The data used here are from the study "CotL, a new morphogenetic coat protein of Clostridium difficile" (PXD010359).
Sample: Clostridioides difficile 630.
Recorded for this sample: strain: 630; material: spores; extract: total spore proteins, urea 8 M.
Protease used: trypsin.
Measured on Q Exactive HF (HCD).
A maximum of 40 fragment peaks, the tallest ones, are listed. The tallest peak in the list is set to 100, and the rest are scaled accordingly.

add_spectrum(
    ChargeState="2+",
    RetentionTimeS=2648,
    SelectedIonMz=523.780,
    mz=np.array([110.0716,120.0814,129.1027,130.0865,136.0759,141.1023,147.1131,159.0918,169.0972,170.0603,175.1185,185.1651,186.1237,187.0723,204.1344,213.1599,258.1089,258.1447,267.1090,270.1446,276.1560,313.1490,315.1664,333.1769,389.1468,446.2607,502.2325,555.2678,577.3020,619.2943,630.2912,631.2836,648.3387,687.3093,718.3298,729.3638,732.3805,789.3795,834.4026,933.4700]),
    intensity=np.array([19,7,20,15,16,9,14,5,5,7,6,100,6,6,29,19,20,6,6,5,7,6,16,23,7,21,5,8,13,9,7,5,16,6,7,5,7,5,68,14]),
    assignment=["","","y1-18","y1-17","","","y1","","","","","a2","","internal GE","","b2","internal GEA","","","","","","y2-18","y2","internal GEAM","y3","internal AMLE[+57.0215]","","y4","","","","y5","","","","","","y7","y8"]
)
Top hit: IVGEAMLE[+57.0215]K
Confidence: 70%